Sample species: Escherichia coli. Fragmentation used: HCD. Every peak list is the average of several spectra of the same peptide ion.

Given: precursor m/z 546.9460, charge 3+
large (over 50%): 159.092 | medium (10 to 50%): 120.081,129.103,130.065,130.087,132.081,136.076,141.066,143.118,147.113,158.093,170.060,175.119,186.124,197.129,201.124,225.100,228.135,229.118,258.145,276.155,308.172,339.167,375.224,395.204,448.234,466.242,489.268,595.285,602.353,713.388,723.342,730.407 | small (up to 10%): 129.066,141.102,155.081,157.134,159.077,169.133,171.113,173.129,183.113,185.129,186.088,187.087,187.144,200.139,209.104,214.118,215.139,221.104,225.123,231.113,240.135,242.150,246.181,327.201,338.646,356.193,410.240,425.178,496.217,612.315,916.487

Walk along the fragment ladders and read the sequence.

Precursor neutral mass is 1637.816 Da (m/z 546.9460, charge state 3+).

y series, C-terminal end first, starting from the mass of water plus a proton (19.018):
y1 147.113: +128.095 = K
y2 276.155: +129.042 = E
y3 375.224: +99.069 = V
y4 489.268: +114.044 = N
y5 602.353: +113.085 = L/I
y6 730.407: +128.054 = Q
y7 916.487: +186.080 = W
End of the y ladder to MH+: 722.34 = an unread stretch

The b-ion series, read from the N-terminus, with a start of 1.007 (one proton):
b2 171.113: +170.106 = a gap that fits A + V, or G + L/I (order open)
b3 308.172: +137.059 = H
b4 395.204: +87.032 = S
b5 466.242: +71.038 = A
b6 595.285: +129.043 = E
b7 723.342: +128.057 = Q

Together the steps give [170.106]HSAEQWQLNVEK, with each open stretch written as its mass. I and L are not distinguished.

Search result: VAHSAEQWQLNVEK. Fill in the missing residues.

The gap of 170.106 is VA, calculated 170.106.
Whole peptide: calculated 1637.816 Da, measured 1637.816.

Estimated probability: 99%
Fragment ions:
159.09 immonium W
147.11 y1
129.10 y1-H2O
201.12 int VE-CO
602.35 y5
130.09 y1-NH3
595.29 b6
308.17 b3
723.34 b7
258.15 y2-H2O
228.14 int LN
276.16 y2
489.27 y4
713.39 y6-NH3
229.12 int VE
730.41 y6
375.22 y3
466.24 b5
143.12 a2
395.20 b4
225.10 int HS
448.23 b5-H2O
141.07 int SA-H2O
186.12 int NV-CO
159.08 int SA
200.14 int LN-CO
171.11 b2
327.20 int LNV
242.15 int QL
425.18 int HSAE
916.49 y7
356.19 int QLN
214.12 int NV
209.10 int AH